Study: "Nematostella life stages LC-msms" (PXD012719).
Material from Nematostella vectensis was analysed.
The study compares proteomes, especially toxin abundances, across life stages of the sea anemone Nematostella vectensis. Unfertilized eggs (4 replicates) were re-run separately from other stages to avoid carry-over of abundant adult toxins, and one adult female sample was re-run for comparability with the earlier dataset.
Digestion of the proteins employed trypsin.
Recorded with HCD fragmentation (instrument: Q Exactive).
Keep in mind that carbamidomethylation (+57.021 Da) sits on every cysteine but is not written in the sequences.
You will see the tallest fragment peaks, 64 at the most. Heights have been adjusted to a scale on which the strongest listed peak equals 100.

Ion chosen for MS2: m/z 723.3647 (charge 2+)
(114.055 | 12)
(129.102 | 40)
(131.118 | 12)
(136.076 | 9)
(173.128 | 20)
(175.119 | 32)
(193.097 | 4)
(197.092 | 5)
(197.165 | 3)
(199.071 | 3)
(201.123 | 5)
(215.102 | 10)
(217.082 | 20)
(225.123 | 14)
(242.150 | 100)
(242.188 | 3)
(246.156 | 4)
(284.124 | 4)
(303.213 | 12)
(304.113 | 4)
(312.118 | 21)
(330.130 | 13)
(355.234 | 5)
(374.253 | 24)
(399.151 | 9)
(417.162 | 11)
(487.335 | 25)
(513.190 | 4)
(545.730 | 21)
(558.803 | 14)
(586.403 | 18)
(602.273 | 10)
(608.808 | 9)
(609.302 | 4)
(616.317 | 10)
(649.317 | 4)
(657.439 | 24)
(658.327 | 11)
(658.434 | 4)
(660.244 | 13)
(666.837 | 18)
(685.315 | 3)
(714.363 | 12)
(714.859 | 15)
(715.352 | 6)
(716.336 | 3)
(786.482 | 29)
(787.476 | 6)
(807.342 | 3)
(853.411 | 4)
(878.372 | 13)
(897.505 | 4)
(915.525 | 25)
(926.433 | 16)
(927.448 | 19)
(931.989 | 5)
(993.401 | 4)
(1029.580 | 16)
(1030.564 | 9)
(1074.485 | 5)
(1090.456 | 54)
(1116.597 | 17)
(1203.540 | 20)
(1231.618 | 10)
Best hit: [+42.0106]-ATDSNEEAVLAKR [99%]
Theoretical neutral mass: 1444.7158 Da; Precursor mass error: -0.6 ppm; Bond coverage: 12 of 12; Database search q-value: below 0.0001; Residues the ladder does not order: none
Matched peaks:
(114.055 | 12) <b1>
(129.102 | 40) <none>
(131.118 | 12) <none>
(136.076 | 9) <none>
(173.128 | 20) <none>
(175.119 | 32) <y1>
(193.097 | 4) <none>
(197.092 | 5) <b2-18>
(197.165 | 3) <none>
(199.071 | 3) <int. TD-18>
(201.123 | 5) <none>
(215.102 | 10) <b2>
(217.082 | 20) <int. TD>
(225.123 | 14) <none>
(242.150 | 100) <none>
(242.188 | 3) <none>
(246.156 | 4) <none>
(284.124 | 4) <none>
(303.213 | 12) <y2>
(304.113 | 4) <int. TDS>
(312.118 | 21) <b3-18>
(330.130 | 13) <b3>
(355.234 | 5) <int. AVLA>
(374.253 | 24) <y3>
(399.151 | 9) <b4-18>
(417.162 | 11) <b4>
(487.335 | 25) <y4>
(513.190 | 4) <b5-18>
(545.730 | 21) <none>
(558.803 | 14) <y10^2+>
(586.403 | 18) <y5>
(602.273 | 10) <none>
(608.808 | 9) <none>
(609.302 | 4) <none>
(616.317 | 10) <y11^2+>
(649.317 | 4) <none>
(657.439 | 24) <y6>
(658.327 | 11) <y12-17^2+>
(658.434 | 4) <none>
(660.244 | 13) <b6>
(666.837 | 18) <y12^2+>
(685.315 | 3) <none>
(714.363 | 12) <precursor-18^2+>
(714.859 | 15) <precursor-17^2+>
(715.352 | 6) <none>
(716.336 | 3) <none>
(786.482 | 29) <y7>
(787.476 | 6) <none>
(807.342 | 3) <none>
(853.411 | 4) <none>
(878.372 | 13) <none>
(897.505 | 4) <y8-18>
(915.525 | 25) <y8>
(926.433 | 16) <none>
(927.448 | 19) <none>
(931.989 | 5) <none>
(993.401 | 4) <none>
(1029.580 | 16) <none>
(1030.564 | 9) <none>
(1074.485 | 5) <none>
(1090.456 | 54) <none>
(1116.597 | 17) <y10>
(1203.540 | 20) <none>
(1231.618 | 10) <y11>